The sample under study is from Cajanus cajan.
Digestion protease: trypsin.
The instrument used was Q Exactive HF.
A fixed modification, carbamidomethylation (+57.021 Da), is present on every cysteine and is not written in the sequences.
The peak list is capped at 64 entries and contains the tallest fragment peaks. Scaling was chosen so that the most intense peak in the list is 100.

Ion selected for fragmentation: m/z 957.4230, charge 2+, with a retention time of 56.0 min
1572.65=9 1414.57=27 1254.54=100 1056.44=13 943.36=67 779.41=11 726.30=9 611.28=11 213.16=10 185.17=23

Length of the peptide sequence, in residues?
Length: 17 residues.

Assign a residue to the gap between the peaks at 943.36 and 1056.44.
Between the peaks lies a gap of 113.08, matching leucine or isoleucine (L/I), for which the residue mass is 113.08.

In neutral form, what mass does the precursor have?
Using (m/z − 1.00728) × 2, the mass is 1912.831 Da.

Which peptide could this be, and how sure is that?
* LVEGTCPTLGCDYDSAR | 99%

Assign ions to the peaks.
* 611.28 = y(5)+
* 726.30 = y(6)+
* 943.36 = y(8)+
* 1056.44 = y(9)+
* 1254.54 = y(11)+
* 1414.57 = y(12)+
* 1572.65 = y(14)+
* 213.16 = b(2)+
* 185.17 = a(2)+

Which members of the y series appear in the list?
y5, y6, y8, y9, y11, y12 and y14.

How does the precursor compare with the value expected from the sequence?
The calculated m/z equals 957.4220; accordingly, the error equals +1.0 ppm.

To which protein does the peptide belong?
methionine--tRNA ligase (KK1_021634, A0A151TLV7), residues 152 to 168.

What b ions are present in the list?
b2.